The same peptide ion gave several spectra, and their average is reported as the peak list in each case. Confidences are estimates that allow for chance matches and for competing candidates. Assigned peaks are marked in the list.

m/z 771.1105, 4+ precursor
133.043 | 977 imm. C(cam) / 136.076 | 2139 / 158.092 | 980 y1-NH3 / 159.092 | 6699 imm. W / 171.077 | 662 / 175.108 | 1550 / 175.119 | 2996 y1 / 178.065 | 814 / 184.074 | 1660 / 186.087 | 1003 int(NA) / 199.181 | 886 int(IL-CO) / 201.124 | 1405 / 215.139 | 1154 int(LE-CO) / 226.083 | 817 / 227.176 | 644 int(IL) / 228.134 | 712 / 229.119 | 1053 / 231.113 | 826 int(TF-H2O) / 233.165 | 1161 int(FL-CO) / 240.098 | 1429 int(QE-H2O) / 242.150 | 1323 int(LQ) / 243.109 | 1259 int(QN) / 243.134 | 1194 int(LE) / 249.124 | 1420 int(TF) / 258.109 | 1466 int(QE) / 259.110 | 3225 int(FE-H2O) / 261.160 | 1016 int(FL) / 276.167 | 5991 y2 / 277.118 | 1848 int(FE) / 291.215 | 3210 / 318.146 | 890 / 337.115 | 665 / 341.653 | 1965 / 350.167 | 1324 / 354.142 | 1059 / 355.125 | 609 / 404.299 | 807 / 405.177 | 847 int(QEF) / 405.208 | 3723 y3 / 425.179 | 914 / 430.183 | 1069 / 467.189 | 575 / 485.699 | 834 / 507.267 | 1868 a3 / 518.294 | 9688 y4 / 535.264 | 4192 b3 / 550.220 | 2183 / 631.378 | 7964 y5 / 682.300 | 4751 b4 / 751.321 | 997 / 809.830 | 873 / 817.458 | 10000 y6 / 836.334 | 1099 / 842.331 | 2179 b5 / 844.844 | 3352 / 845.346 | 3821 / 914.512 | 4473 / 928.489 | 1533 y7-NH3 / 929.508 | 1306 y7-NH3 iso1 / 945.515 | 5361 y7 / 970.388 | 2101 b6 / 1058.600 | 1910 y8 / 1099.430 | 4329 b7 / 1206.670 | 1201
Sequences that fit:
1. [iTRAQ4plex]-NFEM[Oxidation]C[Carbamidomethyl]QEFEQNASTFLQWILETR [99%]
Elemental formula: C133[13C]3H201N34[15N]O43S2; Theoretical neutral mass: 3080.4130 Da; Backbone bonds with an ion: 13 of 22

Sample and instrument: Taxonomy: Plasmodium falciparum. For these spectra the fragmentation method was HCD.